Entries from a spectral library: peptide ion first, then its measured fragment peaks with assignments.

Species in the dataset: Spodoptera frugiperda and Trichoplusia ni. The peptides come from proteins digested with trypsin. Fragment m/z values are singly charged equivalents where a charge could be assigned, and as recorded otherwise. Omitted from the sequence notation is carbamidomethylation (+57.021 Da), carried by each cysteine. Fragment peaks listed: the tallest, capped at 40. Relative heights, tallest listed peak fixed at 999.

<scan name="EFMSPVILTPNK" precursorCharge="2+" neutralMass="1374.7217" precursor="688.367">
<mz>120.081 129.102 130.086 136.076 143.118 147.113 169.133 171.113 173.128 175.119 191.085 197.128 200.139 201.123 212.103 219.080 228.134 231.113 249.123 259.108 261.156 277.118 284.160 310.212 315.166 343.161 358.208 390.149 416.213 459.257 480.210 572.340 608.268 657.357 685.423 721.353 881.546 885.467 949.465 968.577</mz>
<relInt>404 256 113 165 117 239 380 117 963 113 133 360 242 420 238 240 242 376 999 242 139 657 142 303 229 114 933 181 150 380 191 153 122 131 271 153 455 195 124 175</relInt>
<ann>"immonium F" "y1-H2O" "y1-NH3" "" "" "y1" "int PV-CO" "" "" "" "int MS-CO" "int PV" "" "" "int PN" "int MS" "" "" "a2" "b2-H2O" "y2" "b2" "int SPV" "int PVI" "" "" "y3" "b3-H2O" "" "y4" "" "y5" "" "" "y6" "" "y8" "" "" "y9"</ann>
</scan>
Probability: 0.99

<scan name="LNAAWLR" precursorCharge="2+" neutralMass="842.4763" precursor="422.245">
<mz>110.072 120.081 129.102 130.086 136.076 141.102 147.113 158.092 159.092 173.129 175.119 183.113 183.148 186.087 200.139 201.123 211.108 212.102 228.134 254.150 257.122 271.176 282.143 288.203 299.170 325.187 327.713 329.160 457.255 474.282 533.283 545.319 557.366 616.356 696.346 713.373 730.398 788.452 935.522 1034.589</mz>
<relInt>100 238 213 136 71 65 185 145 247 239 640 459 75 81 114 100 274 77 424 255 152 250 74 169 152 240 120 119 131 600 62 457 115 999 79 311 747 73 161 67</relInt>
<ann>"" "" "" "" "" "" "" "y1-NH3" "immonium W" "" "y1" "" "" "int NA" "a2" "" "b2-NH3" "" "b2" "" "int NAA" "a3" "b3-NH3" "y2" "b3" "" "" "int AAW" "y3-NH3" "y3" "" "y4" "" "y5" "" "y6-NH3" "y6" "" "" ""</ann>
</scan>
Probability: 0.90
Other possibilities: INAAWLR (0.10)

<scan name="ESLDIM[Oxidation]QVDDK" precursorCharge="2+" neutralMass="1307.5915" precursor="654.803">
<mz>120.081 126.055 129.102 130.086 136.076 147.113 157.134 171.076 173.129 185.092 185.128 185.165 189.087 199.071 201.123 203.102 217.082 229.118 231.097 262.140 266.150 276.102 284.197 307.143 312.155 377.166 381.176 427.182 476.236 587.269 604.295 666.287 687.330 751.328 800.415 802.423 864.411 915.439 979.439 1000.558</mz>
<relInt>274 257 580 298 419 643 798 366 329 271 794 283 386 638 480 262 380 422 431 999 327 391 284 260 412 753 365 615 444 337 371 464 664 722 320 364 366 511 458 422</relInt>
<ann>"" "" "y1-H2O" "y1-NH3" "" "y1" "" "" "int SL-CO" "" "" "" "a2" "b2-H2O" "int SL" "" "b2" "int LD" "" "y2" "" "int M[Oxidation]Q" "" "" "b3-H2O" "y3" "" "b4-H2O" "y4" "y5-NH3" "y5" "" "y6-CH4SO" "y6" "y7-CH4SO" "" "y7" "y8-CH4SO" "y8" ""</ann>
</scan>
Probability: 0.99